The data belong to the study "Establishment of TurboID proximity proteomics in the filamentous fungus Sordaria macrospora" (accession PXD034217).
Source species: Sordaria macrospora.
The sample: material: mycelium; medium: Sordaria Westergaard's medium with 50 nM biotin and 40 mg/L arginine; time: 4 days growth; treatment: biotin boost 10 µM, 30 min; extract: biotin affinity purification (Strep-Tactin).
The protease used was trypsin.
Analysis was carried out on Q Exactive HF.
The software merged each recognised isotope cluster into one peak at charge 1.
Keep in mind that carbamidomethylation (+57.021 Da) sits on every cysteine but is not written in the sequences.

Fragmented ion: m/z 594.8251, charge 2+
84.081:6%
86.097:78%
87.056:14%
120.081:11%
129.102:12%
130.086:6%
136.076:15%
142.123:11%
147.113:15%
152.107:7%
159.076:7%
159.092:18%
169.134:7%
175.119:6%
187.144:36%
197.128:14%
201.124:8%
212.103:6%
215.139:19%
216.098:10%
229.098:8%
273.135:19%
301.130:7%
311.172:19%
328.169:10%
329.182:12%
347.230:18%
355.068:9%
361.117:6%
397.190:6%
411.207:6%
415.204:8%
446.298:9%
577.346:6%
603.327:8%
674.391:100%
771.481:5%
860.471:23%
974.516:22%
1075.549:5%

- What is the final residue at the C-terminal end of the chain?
  Lysine, written K.

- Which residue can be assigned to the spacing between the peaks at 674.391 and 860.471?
  Peak-to-peak difference 186.080; matches tryptophan (W), residue mass 186.079.

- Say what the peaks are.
  y6 = 674.39 | immonium L/I = 86.10 | a2 = 187.14 | y7 = 860.47 | y8 = 974.52 | b2 = 215.14 | NW-CO internal = 273.14 | b3-H2O = 311.17 | y3 = 347.23 | immonium W = 159.09 | y1 = 147.11 | immonium N = 87.06 | b2-H2O = 197.13 | b3 = 329.18 | y1-H2O = 129.10 | TN internal = 216.10 | PMV internal = 328.17 | y4 = 446.30 | PMVS internal = 415.20 | SL internal = 201.12 | NW internal = 301.13 | y1-NH3 = 130.09 | immonium K-NH3 = 84.08

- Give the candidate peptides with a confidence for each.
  {"LTNWPMVSLK": 0.99}

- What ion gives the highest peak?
  m/z 674.391 is assigned as y6, that is, the last 6 residues (PMVSLK), charge 1+.